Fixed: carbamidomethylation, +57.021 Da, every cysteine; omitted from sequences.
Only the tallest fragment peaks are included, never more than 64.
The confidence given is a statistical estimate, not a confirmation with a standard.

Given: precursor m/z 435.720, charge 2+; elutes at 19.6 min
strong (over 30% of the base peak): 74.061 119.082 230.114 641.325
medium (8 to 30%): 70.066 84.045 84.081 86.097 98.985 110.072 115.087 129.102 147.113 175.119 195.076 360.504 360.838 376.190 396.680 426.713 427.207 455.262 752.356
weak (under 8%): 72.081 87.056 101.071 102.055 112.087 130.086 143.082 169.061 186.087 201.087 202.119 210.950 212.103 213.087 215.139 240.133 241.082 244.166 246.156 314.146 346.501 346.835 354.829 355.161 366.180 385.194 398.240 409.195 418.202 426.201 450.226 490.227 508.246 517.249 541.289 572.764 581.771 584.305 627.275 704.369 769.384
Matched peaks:
| m/z | ion |
|---|---|
| 147.113 | y1 |
| 244.166 | y2 |
| 398.240 | y4 |
| 455.262 | y5 |
| 584.305 | y6 |
| 641.325 | y7 |
| 769.384 | y8 |
| 385.194 | y8++ |
| 230.114 | b2 |
| 627.275 | b7 |
| 129.102 | y1-H2O |
| 130.086 | y1-NH3 |
| 752.356 | y8-NH3 |
| 376.190 | y8-H2O++ |
| 212.103 | b2-H2O |
| 213.087 | b2-NH3 |
| 74.061 | a1 |
| 202.119 | a2 |
| 426.713 | prec-H2O++ |
| 427.207 | prec-NH3++ |
| 186.087 | QG internal |
| 70.066 | imm(P) |
| 84.045 | imm(E-H2O) |
| 84.081 | imm(K-NH3) |
| 101.071 | imm(Q) |
| 102.055 | imm(E) |
Peptide: TQGEGPGPK
How sure: 99%
Formula: C36H59N11O14 | Matched intensity: 59% | Species: Homo sapiens | Observed mass: 869.425 Da | Order taken from the database: P6-G7

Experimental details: Sample organism: Homo sapiens. Which fragmentation method? HCD.